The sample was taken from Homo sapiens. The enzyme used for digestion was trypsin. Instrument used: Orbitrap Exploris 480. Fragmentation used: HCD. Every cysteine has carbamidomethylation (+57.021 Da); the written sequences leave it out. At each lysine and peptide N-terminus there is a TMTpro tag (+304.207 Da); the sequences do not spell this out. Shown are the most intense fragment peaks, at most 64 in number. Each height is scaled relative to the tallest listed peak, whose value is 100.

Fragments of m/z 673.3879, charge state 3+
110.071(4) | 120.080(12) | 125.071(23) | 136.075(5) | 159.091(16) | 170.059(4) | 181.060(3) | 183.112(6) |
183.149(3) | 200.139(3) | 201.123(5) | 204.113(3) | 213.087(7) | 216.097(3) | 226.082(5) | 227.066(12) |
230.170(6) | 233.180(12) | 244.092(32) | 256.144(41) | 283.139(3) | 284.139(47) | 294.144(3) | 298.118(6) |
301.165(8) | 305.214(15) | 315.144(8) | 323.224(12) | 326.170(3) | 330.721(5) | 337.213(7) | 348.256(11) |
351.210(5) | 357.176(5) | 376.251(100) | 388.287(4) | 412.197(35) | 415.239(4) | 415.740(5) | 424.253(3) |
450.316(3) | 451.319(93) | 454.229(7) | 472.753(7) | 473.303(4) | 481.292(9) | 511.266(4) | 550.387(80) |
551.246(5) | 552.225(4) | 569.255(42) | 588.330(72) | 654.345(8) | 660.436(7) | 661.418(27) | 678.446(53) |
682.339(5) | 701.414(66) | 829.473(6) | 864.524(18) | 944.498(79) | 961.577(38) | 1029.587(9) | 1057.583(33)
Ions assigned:
ion	m/z
y1	451.32
y2	550.39
y3	678.45
y4	864.52
y5	961.58
y5 2+	481.29
b1	376.25
b2	473.30
b3	588.33
b4	701.41
b5	829.47
b6	944.50
b7	1057.58
y3-H2O	660.44
y3-NH3	661.42
y4-NH3 2+	424.25
a1	348.26
a7	1029.59
internal-PD	213.09
internal-QD-CO	216.10
internal-QD	244.09
internal-PW-CO	256.14
internal-PW	284.14
internal-WQ	315.14
internal-PDL	326.17
internal-DLQ	357.18
internal-PWQ	412.20
internal-PDLQ	454.23
internal-PWQV	511.27
internal-PDLQD	569.26
internal-PDLQDL	682.34
imm. W	159.09
tag ion	305.21
Proposed peptide: APDLQDLPWQVK, near certain, 99%
Modifications: only the fixed ones
Chemical formula: C81[13C]14H150N18[15N]4O25
Intensity explained: 83%
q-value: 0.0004
Source protein: Vitamin K-dependent protein Z (PROZ, P22891)
Order taken from the database: none